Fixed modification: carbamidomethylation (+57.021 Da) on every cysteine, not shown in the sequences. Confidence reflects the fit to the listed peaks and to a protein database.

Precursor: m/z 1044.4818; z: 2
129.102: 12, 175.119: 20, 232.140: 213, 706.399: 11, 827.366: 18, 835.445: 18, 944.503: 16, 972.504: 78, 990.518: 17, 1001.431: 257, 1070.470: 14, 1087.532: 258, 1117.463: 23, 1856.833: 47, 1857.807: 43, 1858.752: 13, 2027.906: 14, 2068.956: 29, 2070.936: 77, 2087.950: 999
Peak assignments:
| m/z | ion |
|---|---|
| 175.119 | y1 +R |
| 232.140 | y2 +G |
| 827.366 | y7 |
| 1001.431 | y9 +SS |
| 706.399 | b6 |
| 835.445 | b7 +E |
| 972.504 | b8 +H |
| 1087.532 | b9 +N[Deamidated] |
| 1856.833 | b16 |
| 129.102 | a2 |
| 2087.950 | precursor |
Candidate peptides:
- VGFVFREHN[Deamidated]SSPGYYDGR [fairly high, 90%]
Mods: deamidation on N9
Calculated mass: 2086.9497 Da
Precursor error: -0.3 ppm
Cleavages seen: 7 of 17
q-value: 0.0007
Neutral mass: 2086.949 Da
Stretches of unproven order: V1-R6, P12-D16

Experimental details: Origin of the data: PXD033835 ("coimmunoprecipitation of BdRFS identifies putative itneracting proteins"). The sample was obtained from Brachypodium distachyon. The study looks for proteins that interact with the Brachypodium distachyon Regulator of Stress and Flowering protein (BdRFS) in healthy leaf tissue. An N-terminally His-SUMO-tagged BdRFS, truncated by its first 45 residues to make it soluble, was used as bait for co-immunoprecipitation, and the eluted proteins were identified by LC-MS/MS. Conditions of this sample: material: leaf; health: healthy; extract: co-immunoprecipitation eluate, in-gel trypsin digest. The enzyme used for digestion was trypsin. The instrument in this experiment was Q Exactive HF. The software merged each recognised isotope cluster into one peak at charge 1.